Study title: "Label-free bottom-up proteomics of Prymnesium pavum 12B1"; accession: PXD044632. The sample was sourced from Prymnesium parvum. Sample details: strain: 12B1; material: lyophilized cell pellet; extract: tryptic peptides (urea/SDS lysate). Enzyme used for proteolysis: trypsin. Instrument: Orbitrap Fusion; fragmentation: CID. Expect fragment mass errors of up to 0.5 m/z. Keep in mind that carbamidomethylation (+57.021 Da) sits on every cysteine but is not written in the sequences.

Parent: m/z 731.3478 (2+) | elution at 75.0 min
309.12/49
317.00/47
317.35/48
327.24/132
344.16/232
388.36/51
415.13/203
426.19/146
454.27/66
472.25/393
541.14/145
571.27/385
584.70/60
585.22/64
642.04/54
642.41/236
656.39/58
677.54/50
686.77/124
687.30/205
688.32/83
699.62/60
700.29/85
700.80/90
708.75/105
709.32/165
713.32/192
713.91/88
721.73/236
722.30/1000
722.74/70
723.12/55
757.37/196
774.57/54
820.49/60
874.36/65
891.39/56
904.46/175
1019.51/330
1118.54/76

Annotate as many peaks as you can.
571.27 y5, 642.41 y6, 757.37 y7, 904.46 y8, 1019.51 y9, 1118.54 y10, 344.16 b3, 820.49 b7, 891.39 b8, 327.24 b3-NH3, 426.19 b4-NH3, 541.14 b5-NH3, 687.30 b6-H2O, 874.36 b8-NH3, 722.30 p-H2O++

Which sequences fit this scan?
  QSQVDFDAPDLAR [99%]

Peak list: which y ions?
y5, y6, y7, y8, y9 and y10.

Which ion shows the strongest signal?
The peak at m/z 722.30 is the ion p-H2O++, which here means the whole peptide after loss of water.

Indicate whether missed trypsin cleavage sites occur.
No missed cleavages.

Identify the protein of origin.
JmjC domain-containing protein (AB1Y20_004738, A0AB34IXC6), residues 449 to 461.